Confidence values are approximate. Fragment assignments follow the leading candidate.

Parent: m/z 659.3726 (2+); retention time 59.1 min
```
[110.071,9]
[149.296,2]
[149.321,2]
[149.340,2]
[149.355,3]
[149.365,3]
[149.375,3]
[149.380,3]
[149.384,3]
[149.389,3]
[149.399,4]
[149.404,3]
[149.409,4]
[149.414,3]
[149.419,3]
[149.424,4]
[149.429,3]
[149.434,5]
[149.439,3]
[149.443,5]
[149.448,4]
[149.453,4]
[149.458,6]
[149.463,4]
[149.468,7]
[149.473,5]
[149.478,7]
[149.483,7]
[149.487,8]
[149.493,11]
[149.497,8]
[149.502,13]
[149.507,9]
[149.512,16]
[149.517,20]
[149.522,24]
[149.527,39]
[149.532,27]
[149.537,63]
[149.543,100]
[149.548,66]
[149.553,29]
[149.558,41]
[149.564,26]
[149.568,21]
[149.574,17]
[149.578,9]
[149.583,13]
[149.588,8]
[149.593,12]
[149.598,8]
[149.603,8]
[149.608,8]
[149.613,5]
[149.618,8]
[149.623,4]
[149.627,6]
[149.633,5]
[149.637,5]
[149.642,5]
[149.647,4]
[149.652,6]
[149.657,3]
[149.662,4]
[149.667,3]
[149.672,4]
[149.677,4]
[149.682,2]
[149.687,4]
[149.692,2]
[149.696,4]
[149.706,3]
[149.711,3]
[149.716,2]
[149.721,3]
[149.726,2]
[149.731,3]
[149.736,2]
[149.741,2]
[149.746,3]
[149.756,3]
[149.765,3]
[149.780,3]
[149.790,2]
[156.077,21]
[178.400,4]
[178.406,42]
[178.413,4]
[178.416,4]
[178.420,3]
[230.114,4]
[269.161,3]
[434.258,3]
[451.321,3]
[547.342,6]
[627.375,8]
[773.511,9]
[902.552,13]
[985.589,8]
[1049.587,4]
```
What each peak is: 156.08 is y1 +H | 269.16 is y2 +I | 434.26 is b1 +(tmtpro)-E | 547.34 is b2 +I | 773.51 is b4 +LL | 902.55 is b5 +E | 1049.59 is b6 +M(ox) | 985.59 is b6-CH4SO | 627.38 is parent-CH4SO²⁺ | 110.07 is immonium H
Match: (tmtpro)-EILLEM(ox)IH - 0.50; alternatively anything else - 0.50

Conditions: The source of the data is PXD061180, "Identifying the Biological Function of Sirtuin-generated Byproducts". In terms of species, the sample is from Homo sapiens. Sample details: strain: HCT116; material: cell lysate; extract: soluble fraction after 48-58 °C heat gradient; multiplexed treatments: water control, O-acetyl-ADP-ribose, ADP-ribose, nicotinamide, NAD, AMP (1 mM each). Protease used: trypsin. Note that the data were acquired on Orbitrap Fusion Lumos with HCD fragmentation.